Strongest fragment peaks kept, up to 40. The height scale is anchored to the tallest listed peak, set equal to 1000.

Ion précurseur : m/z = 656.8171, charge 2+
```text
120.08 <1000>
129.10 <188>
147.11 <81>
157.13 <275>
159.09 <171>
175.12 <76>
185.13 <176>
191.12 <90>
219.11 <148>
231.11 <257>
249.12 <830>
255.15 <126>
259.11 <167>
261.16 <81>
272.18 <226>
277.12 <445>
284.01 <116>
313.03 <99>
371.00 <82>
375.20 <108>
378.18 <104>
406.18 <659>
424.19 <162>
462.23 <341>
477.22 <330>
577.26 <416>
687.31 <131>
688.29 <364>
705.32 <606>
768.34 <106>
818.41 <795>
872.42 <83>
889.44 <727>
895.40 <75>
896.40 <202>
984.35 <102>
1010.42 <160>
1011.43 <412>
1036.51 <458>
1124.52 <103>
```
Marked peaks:
147.11  y1+
261.16  y2+
375.20  y3+
462.23  y4+
577.26  y5+
705.32  y6+
818.41  y7+
889.44  y8+
1036.51  y9+
277.12  b2+
424.19  b3+
129.10  y1-H2O+
687.31  y6-H2O+
688.29  y6-NH3+
872.42  y8-NH3+
259.11  b2-H2O+
406.18  b3-H2O+
477.22  b4-H2O+
249.12  a2+
157.13  int AL-CO
185.13  int AL
191.12  int FA-CO
219.11  int FA
120.08  imm(F)
Top candidate: EFFALQDSNNK
ID confidence: 99%
Modifications: none | Chemical formula: C58H85N15O20 | Monoisotopic mass: 1311.6095 Da | Mass error: +7.7 ppm | Bond coverage: 9 of 10 | Protein's organism: Homo sapiens | Precursor neutral mass: 1311.620 Da | Order not shown by the fragments: E1-F2

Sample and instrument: The sample originates from Homo sapiens. Peptides were fragmented with HCD.